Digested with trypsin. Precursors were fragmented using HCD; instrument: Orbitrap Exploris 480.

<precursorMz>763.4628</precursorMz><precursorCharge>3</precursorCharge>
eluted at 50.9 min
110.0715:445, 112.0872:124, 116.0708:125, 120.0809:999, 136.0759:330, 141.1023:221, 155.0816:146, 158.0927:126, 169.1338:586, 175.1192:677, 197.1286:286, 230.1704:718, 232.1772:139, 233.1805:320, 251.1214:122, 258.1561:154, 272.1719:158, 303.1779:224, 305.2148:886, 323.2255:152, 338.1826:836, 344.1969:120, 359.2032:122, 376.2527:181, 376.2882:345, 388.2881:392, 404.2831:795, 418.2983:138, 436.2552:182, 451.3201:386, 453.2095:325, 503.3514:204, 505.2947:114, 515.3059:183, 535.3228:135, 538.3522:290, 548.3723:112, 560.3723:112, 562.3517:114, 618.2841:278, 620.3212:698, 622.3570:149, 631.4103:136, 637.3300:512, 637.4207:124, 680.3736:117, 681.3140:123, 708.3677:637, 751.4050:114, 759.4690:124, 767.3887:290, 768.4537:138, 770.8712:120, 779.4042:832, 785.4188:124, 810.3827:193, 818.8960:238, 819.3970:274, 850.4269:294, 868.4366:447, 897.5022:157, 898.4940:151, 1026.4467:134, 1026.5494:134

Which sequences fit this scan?
[+304.2071]-VVGAQSLK[+304.2071]EMVSK[+304.2071] (almost certain)

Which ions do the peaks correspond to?
* 305.2148 = intact tag
* 376.2882 = a1
* 404.2831 = b1
* 451.3201 = y1
* 503.3514 = b2
* 538.3522 = y2
* 560.3723 = b3
* 631.4103 = b4
* 637.4207 = y3
* 759.4690 = b5
* 768.4537 = y4
* 897.5022 = y5

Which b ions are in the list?
b1, b2, b3, b4 and b5.

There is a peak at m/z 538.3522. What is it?
The annotation at m/z 538.3522 is y2, which stands for the last 2 residues (SK), charge 1+.

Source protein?
6-phosphogluconate dehydrogenase, decarboxylating (PGD, P52209), residues 52 to 64.

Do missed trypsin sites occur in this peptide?
After K8; 1 in total.